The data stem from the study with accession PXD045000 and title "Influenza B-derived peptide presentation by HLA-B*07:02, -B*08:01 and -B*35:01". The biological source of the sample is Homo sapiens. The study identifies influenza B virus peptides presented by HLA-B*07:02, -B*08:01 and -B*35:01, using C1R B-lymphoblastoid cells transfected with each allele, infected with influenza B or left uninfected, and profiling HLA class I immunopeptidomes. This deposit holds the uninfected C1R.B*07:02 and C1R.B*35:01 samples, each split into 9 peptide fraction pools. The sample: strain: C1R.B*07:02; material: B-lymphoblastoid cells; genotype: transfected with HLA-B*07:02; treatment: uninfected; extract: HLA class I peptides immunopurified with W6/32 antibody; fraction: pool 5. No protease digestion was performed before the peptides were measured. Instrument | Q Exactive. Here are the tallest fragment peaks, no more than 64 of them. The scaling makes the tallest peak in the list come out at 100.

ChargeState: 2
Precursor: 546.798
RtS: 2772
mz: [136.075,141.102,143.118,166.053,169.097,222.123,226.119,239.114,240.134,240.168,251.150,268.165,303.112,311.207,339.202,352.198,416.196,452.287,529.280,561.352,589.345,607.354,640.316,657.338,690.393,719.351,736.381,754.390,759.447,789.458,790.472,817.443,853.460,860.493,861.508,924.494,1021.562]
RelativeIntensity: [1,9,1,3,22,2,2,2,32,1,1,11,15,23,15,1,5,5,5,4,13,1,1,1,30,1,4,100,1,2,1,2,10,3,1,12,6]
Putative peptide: APAVPQLLHM[Oxidation] - 99%
Mods: oxidation on M10
Elemental formula: C49H81N13O13S
Theoretical neutral mass: 1091.5798 Da
Explained intensity: 93%
Cleavages seen: 8 of 9
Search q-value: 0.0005
Protein match: Nuclear factor NF-kappa-B p100 subunit (NFKB2, Q00653)
Interpreted peaks: a2 = 141.10, y1 = 166.05, b2 = 169.10, b3-H2O = 222.12, internal-PQ = 226.12, y2-CH4SO = 239.11, b3 = 240.13, internal-LH = 251.15, internal-PAV = 268.17, y2 = 303.11, a4 = 311.21, b4 = 339.20, y3-CH4SO = 352.20, y3 = 416.20, internal-PQLL = 452.29, y4 = 529.28, internal-PQLLH = 589.35, y5-NH3 = 640.32, y5 = 657.34, y6-CH4SO = 690.39, y6 = 754.39, y7-CH4SO = 789.46, y7 = 853.46, y8-CH4SO = 860.49, y8 = 924.49